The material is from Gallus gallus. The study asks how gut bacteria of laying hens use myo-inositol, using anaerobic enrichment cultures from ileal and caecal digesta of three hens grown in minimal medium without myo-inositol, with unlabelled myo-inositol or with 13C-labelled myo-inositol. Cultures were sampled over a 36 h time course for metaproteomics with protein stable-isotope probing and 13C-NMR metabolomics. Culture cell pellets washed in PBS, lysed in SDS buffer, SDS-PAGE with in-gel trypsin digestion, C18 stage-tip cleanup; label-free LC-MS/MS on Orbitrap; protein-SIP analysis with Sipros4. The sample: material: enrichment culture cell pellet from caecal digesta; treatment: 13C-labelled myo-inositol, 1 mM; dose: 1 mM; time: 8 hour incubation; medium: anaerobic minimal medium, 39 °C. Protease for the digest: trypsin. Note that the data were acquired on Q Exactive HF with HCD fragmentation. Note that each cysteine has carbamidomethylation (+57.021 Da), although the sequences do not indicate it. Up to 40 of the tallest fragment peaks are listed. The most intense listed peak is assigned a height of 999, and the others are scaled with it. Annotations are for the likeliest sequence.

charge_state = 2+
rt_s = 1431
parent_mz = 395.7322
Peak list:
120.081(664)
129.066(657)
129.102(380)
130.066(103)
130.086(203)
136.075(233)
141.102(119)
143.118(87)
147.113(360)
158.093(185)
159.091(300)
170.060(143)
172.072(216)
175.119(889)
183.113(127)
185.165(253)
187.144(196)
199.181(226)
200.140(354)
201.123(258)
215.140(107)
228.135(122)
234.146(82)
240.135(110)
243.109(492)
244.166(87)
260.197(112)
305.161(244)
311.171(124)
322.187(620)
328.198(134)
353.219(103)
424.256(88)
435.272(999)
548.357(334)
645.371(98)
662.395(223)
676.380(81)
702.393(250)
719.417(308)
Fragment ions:
Imm-F 120.081
b2 129.066
y1-NH3 158.093
int. GN 172.072
y1 175.119
int. NI-CO 200.140
int. NI 228.135
b3 243.109
y2-NH3 305.161
y2 322.187
y3 435.272
y4 548.357
y5-NH3 645.371
y5 662.395
y6-NH3 702.393
y6 719.417
Proposed peptides: {"AGNIIFR": "99%"}
Modified residues: none | Monoisotopic mass: 789.4497 Da | Error: +0.2 ppm | Share of listed intensity explained: 62% | Backbone bonds with an ion: 6 of 6 | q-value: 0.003 | Order taken from the database: none